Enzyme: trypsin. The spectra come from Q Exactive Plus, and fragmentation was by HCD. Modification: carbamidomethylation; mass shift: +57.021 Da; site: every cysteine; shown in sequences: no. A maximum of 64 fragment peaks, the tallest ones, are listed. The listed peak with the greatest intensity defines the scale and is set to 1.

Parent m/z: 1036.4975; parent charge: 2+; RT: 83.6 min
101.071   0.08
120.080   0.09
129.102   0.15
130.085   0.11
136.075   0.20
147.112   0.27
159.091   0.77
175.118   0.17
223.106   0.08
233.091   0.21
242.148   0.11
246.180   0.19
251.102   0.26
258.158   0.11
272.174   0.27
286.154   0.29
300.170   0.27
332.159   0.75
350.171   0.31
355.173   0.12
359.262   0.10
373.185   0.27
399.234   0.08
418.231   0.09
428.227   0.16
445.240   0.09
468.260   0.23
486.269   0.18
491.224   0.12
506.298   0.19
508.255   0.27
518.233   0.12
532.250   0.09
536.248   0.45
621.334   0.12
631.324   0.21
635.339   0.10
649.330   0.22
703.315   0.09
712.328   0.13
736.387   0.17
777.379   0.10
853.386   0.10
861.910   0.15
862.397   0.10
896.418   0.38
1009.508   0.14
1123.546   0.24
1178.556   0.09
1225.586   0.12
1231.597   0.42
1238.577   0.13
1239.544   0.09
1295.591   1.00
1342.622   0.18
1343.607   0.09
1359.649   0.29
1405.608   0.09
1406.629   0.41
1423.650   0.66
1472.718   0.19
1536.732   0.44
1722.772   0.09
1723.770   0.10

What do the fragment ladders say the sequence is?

Charge 2+ and m/z 1036.4975 put the neutral mass of the precursor at 2070.980 Da.

y series, read from the C-terminus, beginning at water plus a proton (19.018):
y1 147.112: +128.094 = K
y2 246.180: +99.068 = V
y3 359.262: +113.082 = L/I
y4 506.298: +147.036 = M(+15.99)
y5 635.339: +129.041 = E
y6 736.387: +101.048 = T
y7 896.418: +160.031 = C(+57.02)
y8 1009.508: +113.090 = L/I
y9 1123.546: +114.038 = N
y10 1238.577: +115.031 = D
y11 1295.591: +57.014 = G
y12 1423.650: +128.059 = Q
y13 1536.732: +113.082 = L/I
From the end of the y ladder to the whole peptide (MH+): 535.26 = a stretch of undetermined residues

b series, read from the N-terminus, beginning at a proton (1.007):
b2 251.102: +250.095 = a mass that would fit S + Y
b3 350.171: +99.069 = V
b4 536.248: +186.077 = W
b5 649.330: +113.082 = L/I

Reading, N- to C-terminus: (250.095 Da)VWLQGDNLCTEM(ox)LVK (unresolved stretches are given as masses). Leu and Ile weigh the same, so both are written L.

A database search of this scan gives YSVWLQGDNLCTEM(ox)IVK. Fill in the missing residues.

Gap 250.095 -> YS (250.095)
Whole peptide: calculated 2070.975 Da, measured 2070.980.

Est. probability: 99%
Fragment matches: 101.071 -> imm. Q, 129.102 -> y1-H2O, 130.085 -> y1-NH3, 136.075 -> imm. Y, 147.112 -> y1, 159.091 -> imm. W, 223.106 -> a2, 233.091 -> b2-H2O, 242.148 -> LQ internal, 246.180 -> y2, 251.102 -> b2, 258.158 -> VW-CO internal, 272.174 -> WL-CO internal, 286.154 -> VW internal, 300.170 -> WL internal, 332.159 -> b3-H2O, 350.171 -> b3, 355.173 -> SVW-H2O internal, 359.262 -> y3, 373.185 -> SVW internal, 399.234 -> VWL internal, 428.227 -> WLQ internal, 486.269 -> SVWL internal, 506.298 -> y4, 508.255 -> a4, 518.233 -> b4-H2O, 536.248 -> b4, 621.334 -> a5, 631.324 -> b5-H2O, 635.339 -> y5, 649.330 -> b5, 712.328 -> y12 2+, 736.387 -> y6, 861.910 -> y14 2+, 896.418 -> y7, 1009.508 -> y8, 1123.546 -> y9, 1231.597 -> y11-CH4SO, 1238.577 -> y10, 1295.591 -> y11, 1359.649 -> y12-CH4SO, 1406.629 -> y12-NH3, 1423.650 -> y12, 1536.732 -> y13